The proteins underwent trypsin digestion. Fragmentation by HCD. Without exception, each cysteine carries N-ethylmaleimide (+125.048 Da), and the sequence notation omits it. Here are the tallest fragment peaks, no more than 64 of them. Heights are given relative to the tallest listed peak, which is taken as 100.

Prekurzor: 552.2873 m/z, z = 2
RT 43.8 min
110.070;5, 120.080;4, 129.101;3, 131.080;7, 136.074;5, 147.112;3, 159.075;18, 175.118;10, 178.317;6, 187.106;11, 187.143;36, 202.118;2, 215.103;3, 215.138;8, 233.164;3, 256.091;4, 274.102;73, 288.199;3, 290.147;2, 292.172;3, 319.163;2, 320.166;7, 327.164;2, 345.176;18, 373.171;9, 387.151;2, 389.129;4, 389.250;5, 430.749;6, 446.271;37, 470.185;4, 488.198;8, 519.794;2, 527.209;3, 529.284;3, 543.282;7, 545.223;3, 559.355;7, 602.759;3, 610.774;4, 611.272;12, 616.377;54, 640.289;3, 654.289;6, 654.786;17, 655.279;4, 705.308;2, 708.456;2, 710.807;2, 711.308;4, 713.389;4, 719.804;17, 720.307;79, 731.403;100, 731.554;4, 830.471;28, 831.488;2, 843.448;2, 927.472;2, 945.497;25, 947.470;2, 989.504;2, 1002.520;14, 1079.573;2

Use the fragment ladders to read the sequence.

The precursor, m/z 552.2873 with charge state 2+, has neutral mass 1102.560 Da.

y series (read from the C-terminus; start 19.018, water plus a proton):
y1 175.118: +156.100 = R
y2 288.199: +113.081 = L/I
y3 389.250: +101.051 = T
y4 446.271: +57.021 = G
y5 559.355: +113.084 = L/I
y6 616.377: +57.022 = G
y7 731.403: +115.026 = D
y8 830.471: +99.068 = V
y9 945.497: +115.026 = D
y10 1002.520: +57.023 = G
Beyond the last y ion, up to the whole peptide (MH+): 101.05 = T

b series read N-terminus first; origin at a proton (1.007):
b2 159.075: +158.068 = a gap that may be A + S, or G + T (this step gives no order)
b3 274.102: +115.027 = D
b4 373.171: +99.069 = V
b5 488.198: +115.027 = D
b6 545.223: +57.025 = G

Match: TGDVDGLGTLR, calculated mass 1102.562 Da. The ladders do not distinguish L from I.

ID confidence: very high, 99%
Fragment assignments:
y1 +R	175.118
y2 +L	288.199
y3 +T	389.250
y4 +G	446.271
y5 +L	559.355
y6 +G	616.377
y7 +D	731.403
y8 +V	830.471
y9 +D	945.497
y10 +G	1002.520
b2 +TG	159.075
b3 +D	274.102
b4 +V	373.171
b5 +D	488.198
b6 +G	545.223
y7-18	713.389
b3-18	256.091
b5-18	470.185
b6-18	527.209
b7-18	640.289
a2	131.080
a4	345.176
precursor-18^2	543.282
internal DV-28	187.106
internal TL-28	187.143
internal DV	215.103
internal TL	215.138
internal GDVD	387.151